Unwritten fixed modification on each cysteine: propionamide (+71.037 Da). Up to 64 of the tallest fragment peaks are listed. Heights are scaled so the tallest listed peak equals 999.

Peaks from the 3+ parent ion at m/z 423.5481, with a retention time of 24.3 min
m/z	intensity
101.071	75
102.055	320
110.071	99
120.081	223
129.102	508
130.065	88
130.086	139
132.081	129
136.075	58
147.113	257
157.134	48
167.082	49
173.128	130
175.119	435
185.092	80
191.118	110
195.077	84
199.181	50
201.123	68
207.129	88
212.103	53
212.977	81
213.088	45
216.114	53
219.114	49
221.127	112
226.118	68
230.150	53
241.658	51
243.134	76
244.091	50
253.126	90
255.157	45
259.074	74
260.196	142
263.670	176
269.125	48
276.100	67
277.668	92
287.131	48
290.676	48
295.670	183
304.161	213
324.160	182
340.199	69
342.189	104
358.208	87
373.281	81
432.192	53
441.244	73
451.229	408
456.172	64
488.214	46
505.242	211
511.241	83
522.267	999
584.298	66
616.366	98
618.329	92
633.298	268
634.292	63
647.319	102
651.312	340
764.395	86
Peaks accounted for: 175.12 [y1 +R]; 304.16 [y2 +E]; 451.23 [y3 +F]; 226.12 [y3++]; 522.27 [y4 +A]; 651.31 [y5 +E]; 764.40 [y6 +L]; 584.30 [y9++ +KQM(ox)]; 230.15 [b2 +TK]; 358.21 [b3 +Q]; 505.24 [b4 +M(ox)]; 253.13 [b4++]; 618.33 [b5 +L]; 287.13 [y2-NH3]; 633.30 [y5-H2O]; 511.24 [y8-H2O++]; 340.20 [b3-H2O]; 441.24 [b4-CH4SO]; 488.21 [b4-NH3]; 191.12 [int(AF-CO)]; 219.11 [int(AF)]; 243.13 [int(LE)]; 276.10 [int(QM(ox))]; 101.07 [imm(Q)]; 102.06 [imm(E)]; 120.08 [imm(F)]
Peptide: TKQM(ox)LEAFER - 99%
Modifications: oxidation on M4
Chemical formula: C54H89N15O18S
Calculated monoisotopic mass: 1267.6231 Da
Bonds covered: 9 of 9
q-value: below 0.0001
Protein match: N-acetylneuraminate lyase (NPL, Q29RY9)
Residues: 227-236

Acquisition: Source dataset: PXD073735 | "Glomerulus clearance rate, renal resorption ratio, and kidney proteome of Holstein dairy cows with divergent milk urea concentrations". Origin (species): Bos taurus. Conditions of this sample: strain: German Holstein; material: kidney cortex and medulla; medium: total mixed ration, 15% crude protein. The peptides result from digestion with trypsin. Measured on Q Exactive HF.